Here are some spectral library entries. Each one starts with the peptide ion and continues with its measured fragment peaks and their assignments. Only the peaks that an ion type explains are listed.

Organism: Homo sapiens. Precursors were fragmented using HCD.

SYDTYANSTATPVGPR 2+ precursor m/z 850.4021
136.076	162	Imm-Y
189.088	29	internal ST
217.082	165	internal DT
223.108	420	a2+
235.109	28	internal YA
237.124	81	internal TY-CO
247.108	30	internal TY-H2O
251.103	266	b2+
265.118	85	internal TY
272.172	53	y2+
279.098	65	internal YD
312.168	34	y3-NH3+
329.193	262	y3+
336.156	38	internal TYA
362.134	138	internal YDT-H2O
366.129	258	b3+
380.145	102	internal YDT
449.167	251	b4-H2O+
451.183	60	internal DTYA
467.178	314	b4+
508.287	55	y5-NH3+
525.315	809	y5+
602.247	84	a5+
612.230	192	b5-H2O+
626.363	368	y6+
630.239	86	b5+
683.266	125	b6-H2O+
697.400	360	y7+
701.277	82	b6+
797.307	28	b7-H2O+
798.446	430	y8+
815.323	29	b7+
867.471	46	y9-H2O+
885.480	564	y9+
981.520	63	y10-H2O+
982.496	124	y10-NH3+
999.523	903	y10+
1052.546	66	y11-H2O+
1053.539	172	y11-NH3+
1070.560	999	y11+
1216.598	57	y12-NH3+
1233.625	311	y12+
1334.674	105	y13+
1449.694	85	y14+
Confidence: almost certain, 99%